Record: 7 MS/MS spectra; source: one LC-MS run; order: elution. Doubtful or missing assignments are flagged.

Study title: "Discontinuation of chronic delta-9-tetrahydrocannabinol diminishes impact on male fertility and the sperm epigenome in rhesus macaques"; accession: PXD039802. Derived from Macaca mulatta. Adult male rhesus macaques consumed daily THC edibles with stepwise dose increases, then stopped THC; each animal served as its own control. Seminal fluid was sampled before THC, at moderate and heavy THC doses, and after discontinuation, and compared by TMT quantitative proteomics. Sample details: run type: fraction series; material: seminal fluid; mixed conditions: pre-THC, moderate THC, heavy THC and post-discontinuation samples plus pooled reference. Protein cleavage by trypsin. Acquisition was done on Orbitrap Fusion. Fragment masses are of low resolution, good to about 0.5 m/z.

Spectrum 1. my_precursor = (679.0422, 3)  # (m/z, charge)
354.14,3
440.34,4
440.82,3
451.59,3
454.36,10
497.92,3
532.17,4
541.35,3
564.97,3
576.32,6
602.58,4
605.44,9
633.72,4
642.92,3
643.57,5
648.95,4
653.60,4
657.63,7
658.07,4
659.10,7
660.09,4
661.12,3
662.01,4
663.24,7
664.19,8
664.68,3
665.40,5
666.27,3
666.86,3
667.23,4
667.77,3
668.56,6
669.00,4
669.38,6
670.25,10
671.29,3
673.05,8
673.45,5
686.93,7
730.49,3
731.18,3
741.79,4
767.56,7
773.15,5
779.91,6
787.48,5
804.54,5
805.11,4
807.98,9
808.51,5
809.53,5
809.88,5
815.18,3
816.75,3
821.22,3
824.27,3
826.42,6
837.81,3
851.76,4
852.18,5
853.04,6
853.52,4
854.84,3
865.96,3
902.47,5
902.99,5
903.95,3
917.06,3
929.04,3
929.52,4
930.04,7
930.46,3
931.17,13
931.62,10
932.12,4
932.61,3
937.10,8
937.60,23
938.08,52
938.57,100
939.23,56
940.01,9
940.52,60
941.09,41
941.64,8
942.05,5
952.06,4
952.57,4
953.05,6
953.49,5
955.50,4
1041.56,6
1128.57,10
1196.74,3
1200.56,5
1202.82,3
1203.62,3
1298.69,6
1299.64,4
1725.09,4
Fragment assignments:
mz,ion
576.32,y5+
663.24,y6+
826.42,y7+
1041.56,y9+
1128.57,y10+
564.97,y10++
1298.69,y12+
454.36,b3++
605.44,b6++
686.93,b7++
730.49,b8++
787.48,b9++
931.17,b12++
673.05,precursor-H2O+++
1299.64,y12+ isotope
Leading candidate: [TMTpro]-K[TMTpro]GISSQYSNTGER
Certainty: probable, 90%
Lower-ranked matches: none found

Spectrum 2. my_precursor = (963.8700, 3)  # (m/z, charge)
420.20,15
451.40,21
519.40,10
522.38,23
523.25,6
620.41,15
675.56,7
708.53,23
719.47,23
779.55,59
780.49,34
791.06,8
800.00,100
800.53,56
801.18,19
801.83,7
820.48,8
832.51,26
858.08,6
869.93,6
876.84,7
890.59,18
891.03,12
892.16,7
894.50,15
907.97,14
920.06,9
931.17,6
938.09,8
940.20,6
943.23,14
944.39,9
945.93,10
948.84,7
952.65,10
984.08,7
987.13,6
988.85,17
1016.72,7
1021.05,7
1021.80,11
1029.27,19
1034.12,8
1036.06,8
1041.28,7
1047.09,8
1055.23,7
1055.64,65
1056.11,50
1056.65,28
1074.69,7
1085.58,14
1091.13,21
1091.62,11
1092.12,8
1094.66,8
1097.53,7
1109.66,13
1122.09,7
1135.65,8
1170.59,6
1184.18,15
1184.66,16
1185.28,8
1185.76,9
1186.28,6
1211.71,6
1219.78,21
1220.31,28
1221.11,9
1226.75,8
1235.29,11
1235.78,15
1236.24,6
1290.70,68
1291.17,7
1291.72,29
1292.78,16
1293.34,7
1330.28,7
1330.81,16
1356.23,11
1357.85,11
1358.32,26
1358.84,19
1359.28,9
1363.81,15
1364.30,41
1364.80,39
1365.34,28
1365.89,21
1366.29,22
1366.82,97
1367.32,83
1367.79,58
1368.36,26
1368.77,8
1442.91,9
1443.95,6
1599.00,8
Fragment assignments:
mz,ion
451.40,y1+
522.38,y2+
708.53,y3+
779.55,y4+
894.50,y5+
1109.66,y7+
1599.00,y9+
800.00,y9++
907.97,y11++
1029.27,y13++
1085.58,y14++
1235.29,y17++
420.20,b1+
519.40,b2+
620.41,b3+
719.47,b4+
832.51,b5+
1074.69,b7+
1290.70,b9+
890.59,b11++
1055.64,b14++
1091.13,b15++
1184.18,b16++
1219.78,b17++
791.06,y16+++ or y9-H2O++
523.25,y2+ isotope
780.49,y4+ isotope
Leading candidate: [TMTpro]-DVTVLQNTDGK[TMTpro]NTDAWAK[TMTpro] at M+1
Certainty: secure, 98%
Lower-ranked matches: none found

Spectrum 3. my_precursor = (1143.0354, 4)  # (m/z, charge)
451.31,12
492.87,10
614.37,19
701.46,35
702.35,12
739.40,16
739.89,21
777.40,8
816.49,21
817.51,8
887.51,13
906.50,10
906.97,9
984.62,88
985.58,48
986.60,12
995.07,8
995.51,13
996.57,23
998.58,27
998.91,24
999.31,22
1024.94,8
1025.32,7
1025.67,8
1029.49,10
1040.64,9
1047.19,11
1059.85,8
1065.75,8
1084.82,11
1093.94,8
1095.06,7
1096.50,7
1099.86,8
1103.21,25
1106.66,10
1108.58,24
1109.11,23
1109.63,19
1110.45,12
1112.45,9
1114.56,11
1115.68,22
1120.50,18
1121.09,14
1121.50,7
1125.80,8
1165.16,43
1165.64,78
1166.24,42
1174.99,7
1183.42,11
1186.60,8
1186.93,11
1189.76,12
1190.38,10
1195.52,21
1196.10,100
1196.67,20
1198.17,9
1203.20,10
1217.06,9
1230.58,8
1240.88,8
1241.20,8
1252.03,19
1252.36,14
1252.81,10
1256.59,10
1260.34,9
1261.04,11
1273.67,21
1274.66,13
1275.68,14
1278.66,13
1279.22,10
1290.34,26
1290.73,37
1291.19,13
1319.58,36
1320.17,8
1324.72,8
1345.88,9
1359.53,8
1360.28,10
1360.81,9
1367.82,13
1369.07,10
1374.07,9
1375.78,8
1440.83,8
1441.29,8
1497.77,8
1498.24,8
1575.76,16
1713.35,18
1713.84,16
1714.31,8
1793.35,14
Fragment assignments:
mz,ion
451.31,y1+
614.37,y2+
701.46,y3+
816.49,y4+
887.51,y5+
984.62,y6+
492.87,y6++
1273.67,y8+
1575.76,y12+
1120.50,y17++
1109.11,b13++
1165.64,b14++
1360.28,b17++
1497.77,b19++
1047.19,b21+++
1713.35,b24++
1793.35,b25++
1196.10,b25+++
1290.73,b28+++
1319.58,b29+++
1256.59,y8-NH3+
702.35,y3+ isotope
817.51,y4+ isotope
985.58,y6+ isotope
1274.66,y8+ isotope
Leading candidate: [TMTpro]-K[TMTpro]GFLC[Carbamidomethyl]RPTQ[Deamidated]DEC[Carbamidomethyl]DLPEYC[Carbamidomethyl]DGSSAEC[Carbamidomethyl]PADSYK[TMTpro]
Certainty: favoured, 70%
Lower-ranked matches: [TMTpro]-K[TMTpro]GFLC[Carbamidomethyl]R[Deamidated]PTQDEC[Carbamidomethyl]DLPEYC[Carbamidomethyl]DGSSAEC[Carbamidomethyl]PADSYK[TMTpro] - outside chance, 10%
The peaks do not settle the modification site.

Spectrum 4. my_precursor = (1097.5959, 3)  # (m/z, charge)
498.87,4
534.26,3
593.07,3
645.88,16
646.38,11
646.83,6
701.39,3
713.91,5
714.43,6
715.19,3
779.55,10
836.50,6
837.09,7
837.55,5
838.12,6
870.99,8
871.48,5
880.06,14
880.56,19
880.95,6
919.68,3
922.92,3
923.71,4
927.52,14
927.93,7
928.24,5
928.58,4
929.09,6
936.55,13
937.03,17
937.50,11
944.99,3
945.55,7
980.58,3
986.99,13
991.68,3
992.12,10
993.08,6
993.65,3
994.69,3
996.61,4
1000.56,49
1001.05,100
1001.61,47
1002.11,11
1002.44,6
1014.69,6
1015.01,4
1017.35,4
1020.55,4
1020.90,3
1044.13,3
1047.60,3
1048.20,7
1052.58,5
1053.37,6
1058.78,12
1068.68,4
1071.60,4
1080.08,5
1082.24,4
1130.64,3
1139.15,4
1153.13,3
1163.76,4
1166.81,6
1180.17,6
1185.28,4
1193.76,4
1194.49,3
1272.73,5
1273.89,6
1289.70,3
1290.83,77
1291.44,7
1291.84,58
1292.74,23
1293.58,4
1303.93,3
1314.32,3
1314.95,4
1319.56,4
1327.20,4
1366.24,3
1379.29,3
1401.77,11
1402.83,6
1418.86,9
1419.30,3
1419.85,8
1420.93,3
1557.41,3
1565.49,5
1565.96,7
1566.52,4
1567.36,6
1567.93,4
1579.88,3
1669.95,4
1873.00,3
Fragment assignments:
mz,ion
1193.76,y8+
1290.83,y9+
645.88,y9++
1418.86,y10+
996.61,b4+
1166.81,b6+
779.55,b9++
880.06,b11++
936.55,b12++
1000.56,b13++
986.99,b19+++
1272.73,y9-H2O+
1401.77,y10-NH3+
870.99,b11-H2O++
927.52,b12-H2O++
1402.83,y10-NH3+ isotope
Leading candidate: [TMTpro]-SGK[TMTpro]DAVMEMNSIQPPK[TMTpro]ETTTNV at M+1
Certainty: probable, 90%
Lower-ranked matches: [TMTpro]-SGK[TMTpro]DAVMEMN[Deamidated]SIQPPK[TMTpro]ETTTNV - outside chance, 5%
The 1 Da shift has two readings: isotope or deamidation.

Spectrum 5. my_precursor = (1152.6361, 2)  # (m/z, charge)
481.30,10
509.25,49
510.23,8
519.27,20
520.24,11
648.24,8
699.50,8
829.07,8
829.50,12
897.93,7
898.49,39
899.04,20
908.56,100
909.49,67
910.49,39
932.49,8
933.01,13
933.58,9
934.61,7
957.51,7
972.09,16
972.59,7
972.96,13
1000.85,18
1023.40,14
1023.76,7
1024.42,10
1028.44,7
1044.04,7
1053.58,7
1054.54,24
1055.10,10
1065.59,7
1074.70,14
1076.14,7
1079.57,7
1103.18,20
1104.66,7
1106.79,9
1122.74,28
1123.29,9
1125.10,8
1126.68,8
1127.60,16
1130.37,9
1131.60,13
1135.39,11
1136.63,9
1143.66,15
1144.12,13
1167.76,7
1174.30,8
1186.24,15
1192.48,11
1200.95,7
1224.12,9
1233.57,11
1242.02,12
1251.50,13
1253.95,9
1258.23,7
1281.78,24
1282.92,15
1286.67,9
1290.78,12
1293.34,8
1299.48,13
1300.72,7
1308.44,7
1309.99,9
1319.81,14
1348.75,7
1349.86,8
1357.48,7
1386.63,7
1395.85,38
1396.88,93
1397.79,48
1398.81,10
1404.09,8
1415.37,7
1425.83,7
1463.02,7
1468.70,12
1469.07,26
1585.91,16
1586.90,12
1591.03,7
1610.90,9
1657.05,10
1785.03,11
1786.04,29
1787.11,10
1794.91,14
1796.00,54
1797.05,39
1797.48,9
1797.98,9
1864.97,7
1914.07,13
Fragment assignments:
mz,ion
519.27,y4+
648.24,y5+
908.56,y7+
1023.40,y8+
1794.91,y12+
897.93,y12++
509.25,b2+
1395.85,b7+
1785.03,b10+
481.30,a2+
510.23,b2+ isotope
909.49,y7+ isotope
Leading candidate: [TMTpro]-GFPIK[TMTpro]EDFLEQSER at M+1
Certainty: probable, 90%
Lower-ranked matches: [TMTpro]-GFPIK[TMTpro]EDFLEQ[Deamidated]SER - outside chance, 10%
The 1 Da shift has two readings: isotope or deamidation.

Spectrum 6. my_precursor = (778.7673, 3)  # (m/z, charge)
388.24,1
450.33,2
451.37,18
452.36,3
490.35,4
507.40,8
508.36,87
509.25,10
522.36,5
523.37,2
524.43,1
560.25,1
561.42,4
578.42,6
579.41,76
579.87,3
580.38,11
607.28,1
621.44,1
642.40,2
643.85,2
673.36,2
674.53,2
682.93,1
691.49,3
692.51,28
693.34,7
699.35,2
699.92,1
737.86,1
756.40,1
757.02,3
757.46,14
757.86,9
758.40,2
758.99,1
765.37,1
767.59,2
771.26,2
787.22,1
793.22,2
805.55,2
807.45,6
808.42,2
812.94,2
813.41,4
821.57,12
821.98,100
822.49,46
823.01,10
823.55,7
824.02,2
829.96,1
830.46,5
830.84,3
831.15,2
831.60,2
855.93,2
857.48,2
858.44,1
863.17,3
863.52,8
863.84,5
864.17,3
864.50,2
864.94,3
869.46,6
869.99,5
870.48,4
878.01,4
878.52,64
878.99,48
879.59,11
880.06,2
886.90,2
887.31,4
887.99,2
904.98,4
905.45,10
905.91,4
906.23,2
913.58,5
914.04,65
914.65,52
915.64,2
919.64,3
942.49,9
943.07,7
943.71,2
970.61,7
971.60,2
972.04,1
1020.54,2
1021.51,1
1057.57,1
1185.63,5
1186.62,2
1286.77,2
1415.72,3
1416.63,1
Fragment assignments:
mz,ion
451.37,y1+
508.36,y2+
579.41,y3+
692.51,y4+
919.64,y6+
807.45,b5+
970.61,b6+
1185.63,b8+
1415.72,b10+
821.98,b12++
878.52,b13++
914.04,b14++
942.49,b15++
490.35,y2-H2O+
561.42,y3-H2O+
699.35,b10-H2O++
869.46,b13-H2O++
904.98,b14-H2O++
452.36,y1+ isotope
509.25,y2+ isotope
693.34,y4+ isotope
808.42,b5+ isotope
971.60,b6+ isotope
1186.62,b8+ isotope
1416.63,b10+ isotope
Leading candidate: [TMTpro]-SQSSIYSQTENLIAGK[TMTpro]
Certainty: secure, 99%
Lower-ranked matches: none found

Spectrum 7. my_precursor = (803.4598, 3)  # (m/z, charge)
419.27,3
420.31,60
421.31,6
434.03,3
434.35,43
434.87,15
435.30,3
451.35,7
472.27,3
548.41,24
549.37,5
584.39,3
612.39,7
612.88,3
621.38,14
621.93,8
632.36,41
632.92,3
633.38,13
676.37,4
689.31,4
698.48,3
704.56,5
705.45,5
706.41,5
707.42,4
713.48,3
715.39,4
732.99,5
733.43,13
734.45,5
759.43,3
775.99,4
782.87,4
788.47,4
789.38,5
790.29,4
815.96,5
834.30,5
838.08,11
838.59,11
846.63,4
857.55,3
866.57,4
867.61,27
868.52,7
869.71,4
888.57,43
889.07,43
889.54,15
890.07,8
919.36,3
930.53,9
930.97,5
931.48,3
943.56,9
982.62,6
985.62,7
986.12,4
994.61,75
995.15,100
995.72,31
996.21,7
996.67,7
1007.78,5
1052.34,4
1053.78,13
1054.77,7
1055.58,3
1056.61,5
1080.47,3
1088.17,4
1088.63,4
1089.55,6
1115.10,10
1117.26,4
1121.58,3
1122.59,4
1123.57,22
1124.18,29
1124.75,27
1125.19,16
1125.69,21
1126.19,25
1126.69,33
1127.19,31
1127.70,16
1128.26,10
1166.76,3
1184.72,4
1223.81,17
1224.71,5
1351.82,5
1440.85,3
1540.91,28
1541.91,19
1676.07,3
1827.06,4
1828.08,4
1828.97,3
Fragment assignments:
mz,ion
451.35,y1+
548.41,y2+
704.56,y3+
867.61,y4+
982.62,y5+
1053.78,y6+
1166.76,y7+
1223.81,y8+
1351.82,y9+
676.37,y9++
732.99,y10++
838.08,y12++
888.57,y13++
994.61,y15++
420.31,b1+
632.36,b3+
733.43,b4+
943.56,b6+
1056.61,b7+
1184.72,b8+
621.38,b9++
713.48,b11++
1540.91,b12+
930.53,b14++
715.39,b4-H2O+
434.35,y4++ or y1-NH3+
421.31,b1+ isotope
549.37,y2+ isotope
734.45,b4+ isotope
868.52,y4+ isotope
1054.77,y6+ isotope
1541.91,b12+ isotope
Leading candidate: [TMTpro]-DPDTPLLQGIADYRPK[TMTpro] at M+1
Certainty: secure, 99%
Lower-ranked matches: none found